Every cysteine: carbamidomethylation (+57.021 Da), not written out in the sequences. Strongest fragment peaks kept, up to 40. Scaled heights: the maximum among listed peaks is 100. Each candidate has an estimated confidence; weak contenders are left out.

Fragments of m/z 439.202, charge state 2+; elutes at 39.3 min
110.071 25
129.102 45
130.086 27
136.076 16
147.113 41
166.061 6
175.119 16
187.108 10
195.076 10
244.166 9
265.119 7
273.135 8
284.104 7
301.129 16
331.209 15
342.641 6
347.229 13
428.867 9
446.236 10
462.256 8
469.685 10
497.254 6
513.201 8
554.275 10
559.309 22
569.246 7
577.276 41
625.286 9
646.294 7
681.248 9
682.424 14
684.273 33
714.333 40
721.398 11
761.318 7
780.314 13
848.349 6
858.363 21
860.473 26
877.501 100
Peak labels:
175.119  y(1)
331.209  y(3)
446.236  y(4)
577.276  y(5)
714.333  y(6)
301.129  b(2)
273.135  a(2)
110.071  imm(H)
136.076  imm(Y)
Interpretation: YHMDVGR, secure, 99%
Matched intensity: 26%
Bond coverage: 5 of 6
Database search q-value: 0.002
Observed mass: 876.389 Da
Order not fixed by the main ion series: V5-G6

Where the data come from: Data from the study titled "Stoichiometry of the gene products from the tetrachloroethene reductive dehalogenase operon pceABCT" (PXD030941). Digest: trypsin. Data were collected on Orbitrap Exploris 480.